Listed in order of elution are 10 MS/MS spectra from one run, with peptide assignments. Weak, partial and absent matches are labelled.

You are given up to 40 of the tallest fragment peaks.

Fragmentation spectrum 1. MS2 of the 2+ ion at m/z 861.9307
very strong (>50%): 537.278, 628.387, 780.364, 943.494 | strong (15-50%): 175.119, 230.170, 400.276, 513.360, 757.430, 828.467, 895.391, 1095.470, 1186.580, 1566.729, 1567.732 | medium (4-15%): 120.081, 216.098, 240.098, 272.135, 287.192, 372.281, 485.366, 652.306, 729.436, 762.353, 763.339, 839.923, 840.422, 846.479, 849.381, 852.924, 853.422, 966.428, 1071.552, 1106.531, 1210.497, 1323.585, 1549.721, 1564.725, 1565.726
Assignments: 175.12 (y1), 537.28 (y4), 652.31 (y5), 780.36 (y6), 895.39 (y7), 966.43 (y8), 1095.47 (y9), 1210.50 (y10), 1323.59 (y11), 287.19 (b1), 400.28 (b2), 513.36 (b3), 628.39 (b4), 757.43 (b5), 828.47 (b6), 943.49 (b7), 1071.55 (b8), 1186.58 (b9), 272.14 (y2-17), 762.35 (y6-18), 763.34 (y6-17), 372.28 (a2), 485.37 (a3), 729.44 (a5), 852.92 (prec-18^2), 853.42 (prec-17^2), 216.10 (TN internal), 120.08 (Imm-F), 230.17 (tag ion)
Hits:
1) [TMT6plex]-GLIDEAN[Deamidated]QDFTNR, 99%

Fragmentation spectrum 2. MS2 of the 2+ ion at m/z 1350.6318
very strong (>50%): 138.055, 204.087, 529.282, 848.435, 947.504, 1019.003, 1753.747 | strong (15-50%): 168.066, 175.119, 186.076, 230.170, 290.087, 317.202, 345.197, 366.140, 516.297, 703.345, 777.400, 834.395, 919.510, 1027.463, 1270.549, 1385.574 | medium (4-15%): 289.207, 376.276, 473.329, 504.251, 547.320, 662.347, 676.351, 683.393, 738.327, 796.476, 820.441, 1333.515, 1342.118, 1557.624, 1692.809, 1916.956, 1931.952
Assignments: 175.12 (y1), 504.25 (y5), 1027.46 (y9), 1270.55 (y11), 1385.57 (y12), 1557.62 (y14), 1753.75 (y16), 317.20 (b1), 529.28 (b3), 676.35 (b4), 777.40 (b5), 848.44 (b6), 947.50 (b7), 289.21 (a1), 820.44 (a6), 919.51 (a7), 1342.12 (prec-17^2), 230.17 (tag ion)
Hits:
1) [TMT6plex]-SPDFTAVPVGDDQDSYC[Carbamidomethyl]LSANGR, 99%

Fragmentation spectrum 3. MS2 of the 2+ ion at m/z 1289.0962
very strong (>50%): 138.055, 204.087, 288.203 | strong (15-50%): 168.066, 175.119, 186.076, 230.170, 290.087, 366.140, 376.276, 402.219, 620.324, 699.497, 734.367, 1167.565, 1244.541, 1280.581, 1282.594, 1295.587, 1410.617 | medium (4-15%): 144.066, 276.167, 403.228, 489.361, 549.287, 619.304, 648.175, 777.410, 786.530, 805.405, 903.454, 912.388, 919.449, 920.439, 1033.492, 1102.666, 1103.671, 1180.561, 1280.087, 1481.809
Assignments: 175.12 (y1), 288.20 (y2), 403.23 (y3), 619.30 (y5), 903.45 (y8), 1167.57 (y10), 1282.59 (y11), 402.22 (b2), 549.29 (b3), 620.32 (b4), 734.37 (b5), 805.41 (b6), 919.45 (b7), 1033.49 (b8), 1180.56 (b9), 1295.59 (b10), 1410.62 (b11), 777.41 (a6), 1280.09 (prec-18^2), 1280.58 (prec-17^2), 230.17 (tag ion)
Hits:
1) [TMT6plex]-GDFANANNFDN[Deamidated]TYGQVSEDLR, 99%

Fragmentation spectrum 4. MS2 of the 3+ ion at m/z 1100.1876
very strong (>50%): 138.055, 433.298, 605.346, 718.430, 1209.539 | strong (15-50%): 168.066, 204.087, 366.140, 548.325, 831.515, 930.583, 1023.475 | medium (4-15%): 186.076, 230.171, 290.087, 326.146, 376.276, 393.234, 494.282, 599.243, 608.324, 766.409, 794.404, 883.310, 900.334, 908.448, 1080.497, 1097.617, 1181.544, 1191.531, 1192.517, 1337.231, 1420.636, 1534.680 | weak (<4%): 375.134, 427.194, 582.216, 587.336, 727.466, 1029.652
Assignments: 376.28 (y1), 433.30 (y2), 548.33 (y3), 605.35 (y4), 718.43 (y5), 831.52 (y6), 930.58 (y7), 1029.65 (y8), 393.23 (b1), 494.28 (b2), 608.32 (b3), 794.40 (b4), 908.45 (b5), 1023.48 (b6), 1080.50 (b7), 1209.54 (b8), 1420.64 (b10), 1534.68 (b11), 587.34 (y4-18), 1191.53 (b8-18), 1192.52 (b8-17), 766.41 (a4), 1181.54 (a8), 326.15 (PNN internal), 375.13 (DC[Carbamidomethyl]V internal), 427.19 (PNNT internal), 599.24 (PNNTGD internal), 230.17 (tag ion)
Hits:
1) [TMT6plex]-YTNWNDGEPNNTGDGEDC[Carbamidomethyl]VVILGN[Deamidated]GK[TMT6plex] isolated at M+1, 90%

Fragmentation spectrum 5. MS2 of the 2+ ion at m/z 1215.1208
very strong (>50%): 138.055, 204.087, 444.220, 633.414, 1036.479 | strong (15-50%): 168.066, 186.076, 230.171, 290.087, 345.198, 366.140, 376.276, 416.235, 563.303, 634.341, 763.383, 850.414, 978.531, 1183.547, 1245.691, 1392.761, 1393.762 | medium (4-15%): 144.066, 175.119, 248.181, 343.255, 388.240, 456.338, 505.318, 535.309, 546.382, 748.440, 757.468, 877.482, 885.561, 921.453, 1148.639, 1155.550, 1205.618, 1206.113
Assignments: 376.28 (y1), 546.38 (y3), 633.41 (y4), 748.44 (y5), 877.48 (y6), 978.53 (y7), 1148.64 (y9), 1245.69 (y10), 1392.76 (y11), 345.20 (b1), 416.24 (b2), 563.30 (b3), 634.34 (b4), 763.38 (b5), 850.41 (b6), 921.45 (b7), 1036.48 (b8), 1183.55 (b9), 388.24 (a2), 535.31 (a3), 1155.55 (a9), 1205.62 (prec-18^2), 1206.11 (prec-17^2), 230.17 (tag ion), 1393.76 (y11 iso1)
Hits:
1) [TMT6plex]-DAFAESADFPGITEDSGLK[TMT6plex] isolated at M+1, 99%

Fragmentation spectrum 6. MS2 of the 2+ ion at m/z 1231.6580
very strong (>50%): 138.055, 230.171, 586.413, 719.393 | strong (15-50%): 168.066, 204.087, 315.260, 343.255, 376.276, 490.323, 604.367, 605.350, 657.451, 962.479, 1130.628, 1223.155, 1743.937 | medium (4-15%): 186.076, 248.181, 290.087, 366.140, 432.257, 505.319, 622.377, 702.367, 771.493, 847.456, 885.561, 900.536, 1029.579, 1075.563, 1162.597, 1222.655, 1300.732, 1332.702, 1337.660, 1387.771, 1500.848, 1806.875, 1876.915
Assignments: 376.28 (y1), 586.41 (y3), 657.45 (y4), 771.49 (y5), 900.54 (y6), 1029.58 (y7), 1130.63 (y8), 1300.73 (y10), 1387.77 (y11), 1500.85 (y12), 1743.94 (y15), 343.26 (b1), 490.32 (b2), 604.37 (b3), 719.39 (b4), 847.46 (b6), 962.48 (b7), 1075.56 (b8), 1162.60 (b9), 1332.70 (b11), 1876.92 (b16), 702.37 (b4-17), 315.26 (a1), 1222.66 (prec-18^2), 1223.16 (prec-17^2), 230.17 (tag ion)
Hits:
1) [TMT6plex]-IFNN[Deamidated]GADLSGITEENAPLK[TMT6plex], 85%

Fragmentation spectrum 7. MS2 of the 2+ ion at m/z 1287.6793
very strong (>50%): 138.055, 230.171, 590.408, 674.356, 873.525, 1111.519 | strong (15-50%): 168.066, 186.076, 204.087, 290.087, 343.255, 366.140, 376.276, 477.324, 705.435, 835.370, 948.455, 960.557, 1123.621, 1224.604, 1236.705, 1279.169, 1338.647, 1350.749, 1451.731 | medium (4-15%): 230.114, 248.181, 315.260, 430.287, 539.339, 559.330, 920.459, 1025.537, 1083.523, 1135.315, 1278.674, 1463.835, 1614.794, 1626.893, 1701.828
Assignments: none
Hits: no confident match

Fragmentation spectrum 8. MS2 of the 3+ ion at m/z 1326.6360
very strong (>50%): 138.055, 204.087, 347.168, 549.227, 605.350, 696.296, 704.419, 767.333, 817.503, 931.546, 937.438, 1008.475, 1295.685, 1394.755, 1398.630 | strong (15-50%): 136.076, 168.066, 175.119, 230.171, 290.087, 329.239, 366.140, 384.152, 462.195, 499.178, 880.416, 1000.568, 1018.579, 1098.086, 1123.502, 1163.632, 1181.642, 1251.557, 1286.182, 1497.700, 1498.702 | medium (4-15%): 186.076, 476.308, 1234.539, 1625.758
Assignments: 175.12 (y1), 347.17 (y3), 462.20 (y4), 549.23 (y5), 696.30 (y6), 767.33 (y7), 880.42 (y8), 937.44 (y9), 1008.48 (y10), 1123.50 (y11), 1251.56 (y12), 1398.63 (y13), 1497.70 (y14), 1625.76 (y15), 329.24 (b1), 476.31 (b2), 605.35 (b3), 704.42 (b4), 817.50 (b5), 931.55 (b6), 1018.58 (b7), 1181.64 (b8), 1295.69 (b9), 1394.76 (b10), 1234.54 (y12-17), 1000.57 (b7-18), 1163.63 (b8-18), 384.15 (PGGGD internal), 499.18 (PGGGDD internal), 136.08 (Imm-Y), 230.17 (tag ion), 1498.70 (y14 iso1)
Hits:
1) [TMT6plex]-VFEVINSYNVGC[Carbamidomethyl]GPGGGDDALQVFQDAGLAFSDGDR isolated at M+2, 99%

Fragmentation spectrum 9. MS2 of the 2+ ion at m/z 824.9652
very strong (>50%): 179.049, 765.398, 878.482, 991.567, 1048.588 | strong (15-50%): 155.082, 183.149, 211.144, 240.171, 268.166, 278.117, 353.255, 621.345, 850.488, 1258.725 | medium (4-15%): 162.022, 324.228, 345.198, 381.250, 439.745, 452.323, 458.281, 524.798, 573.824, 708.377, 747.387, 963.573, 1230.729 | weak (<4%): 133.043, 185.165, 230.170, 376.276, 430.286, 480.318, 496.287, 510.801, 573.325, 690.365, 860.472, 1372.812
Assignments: 179.05 (y1), 278.12 (y2), 345.20 (b1), 458.28 (b2), 621.35 (b3), 708.38 (b4), 765.40 (b5), 878.48 (b6), 991.57 (b7), 1048.59 (b8), 1258.73 (b10), 690.37 (b4-18), 747.39 (b5-18), 860.47 (b6-18), 430.29 (a2), 850.49 (a6), 963.57 (a7), 1230.73 (a10), 155.08 (GP internal), 183.15 (PL-28 internal), 211.14 (PL internal), 268.17 (IGP internal), 324.23 (PLI internal), 381.25 (LIGP internal), 133.04 (Imm-C(cam)), 230.17 (tag ion)
Hits:
1) [TMT6plex]-DLYSGLIGPLIVC[Carbamidomethyl], 99%

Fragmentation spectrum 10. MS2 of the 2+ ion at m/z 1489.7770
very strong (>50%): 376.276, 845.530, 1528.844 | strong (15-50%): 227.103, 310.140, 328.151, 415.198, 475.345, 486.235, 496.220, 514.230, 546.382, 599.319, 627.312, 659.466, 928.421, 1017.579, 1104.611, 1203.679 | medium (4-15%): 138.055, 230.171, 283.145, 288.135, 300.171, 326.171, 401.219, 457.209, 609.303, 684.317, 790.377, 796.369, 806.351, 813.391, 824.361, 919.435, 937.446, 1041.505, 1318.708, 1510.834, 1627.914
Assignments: 376.28 (y1), 475.35 (y2), 546.38 (y3), 659.47 (y4), 845.53 (y6), 1017.58 (y8), 1104.61 (y9), 1203.68 (y10), 1318.71 (y11), 1528.84 (y13), 1627.91 (y14), 824.36 (b6), 937.45 (b7), 1510.83 (y13-18), 806.35 (b6-18), 919.44 (b7-18), 283.15 (a2), 796.37 (a6), 227.10 (PE internal), 288.14 (TW internal), 300.17 (WI internal), 310.14 (PET-18 internal), 326.17 (PLD internal), 328.15 (PET internal), 401.22 (TWI internal), 415.20 (IWD internal), 514.23 (PETW internal), 627.31 (PETWI internal), 813.39 (PETWIW internal), 230.17 (tag ion)
Hits:
1) YFPETWIWDLVPLDVSGDGELAVK[TMT6plex], 99%

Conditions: The sample analysed here came from Mus musculus. The sample: strain: NOD; fraction: HiRIEF fraction 01. Enzyme used for proteolysis: trypsin. Fragmentation: HCD; instrument: Q Exactive HF.